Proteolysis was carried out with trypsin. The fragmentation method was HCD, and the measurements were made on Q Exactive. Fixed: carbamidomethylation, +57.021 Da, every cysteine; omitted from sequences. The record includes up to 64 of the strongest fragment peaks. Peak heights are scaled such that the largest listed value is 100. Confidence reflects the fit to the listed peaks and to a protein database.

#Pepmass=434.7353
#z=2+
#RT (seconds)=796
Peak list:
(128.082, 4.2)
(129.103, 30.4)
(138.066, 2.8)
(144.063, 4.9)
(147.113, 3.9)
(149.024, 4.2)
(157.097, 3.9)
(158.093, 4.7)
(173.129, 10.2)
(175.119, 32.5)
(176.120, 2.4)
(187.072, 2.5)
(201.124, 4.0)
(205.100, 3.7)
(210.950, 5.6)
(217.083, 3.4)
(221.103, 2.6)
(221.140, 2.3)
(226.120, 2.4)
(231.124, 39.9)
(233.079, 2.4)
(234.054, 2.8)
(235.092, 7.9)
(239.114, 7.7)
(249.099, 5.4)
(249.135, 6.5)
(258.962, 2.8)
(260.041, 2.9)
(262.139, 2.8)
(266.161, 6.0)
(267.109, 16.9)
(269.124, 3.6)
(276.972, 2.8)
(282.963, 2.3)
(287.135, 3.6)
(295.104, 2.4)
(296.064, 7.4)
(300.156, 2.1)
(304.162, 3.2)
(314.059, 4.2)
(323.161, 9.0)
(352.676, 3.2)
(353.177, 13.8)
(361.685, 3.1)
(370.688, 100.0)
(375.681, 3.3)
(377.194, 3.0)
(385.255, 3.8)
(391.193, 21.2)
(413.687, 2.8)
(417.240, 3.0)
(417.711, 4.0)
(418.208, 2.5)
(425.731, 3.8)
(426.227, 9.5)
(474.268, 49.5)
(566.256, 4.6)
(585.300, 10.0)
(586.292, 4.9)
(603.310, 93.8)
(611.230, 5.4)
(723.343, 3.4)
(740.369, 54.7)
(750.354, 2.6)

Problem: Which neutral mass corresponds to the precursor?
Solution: That works out to 867.456 Da: (m/z − 1.00728) × 2.

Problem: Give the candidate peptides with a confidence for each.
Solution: KHEGLER (99%)

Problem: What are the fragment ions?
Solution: 158.093 y1-NH3, 175.119 y1, 187.072 EG internal, 239.114 HE-CO internal, 249.099 HE-H2O internal, 249.135 b2-NH3, 266.161 b2, 267.109 HE internal, 287.135 y2-NH3, 300.156 EGL internal, 304.162 y2, 361.685 y6-H2O^2+, 370.688 y6^2+, 377.194 b3-H2O, 425.731 precursor-H2O^2+, 426.227 precursor-NH3^2+, 474.268 y4, 585.300 y5-H2O, 603.310 y5, 723.343 y6-NH3, 740.369 y6

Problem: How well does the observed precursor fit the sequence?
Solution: The error is -0.3 ppm relative to the theoretical m/z of 434.7354.

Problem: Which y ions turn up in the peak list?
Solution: y1, y2, y4, y5 and y6.

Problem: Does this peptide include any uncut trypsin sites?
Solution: Yes, 1; the enzyme did not cut after K1.

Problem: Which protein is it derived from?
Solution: Spectrin alpha chain, non-erythrocytic 1 (SPTAN1, Q13813), residues 296 to 302.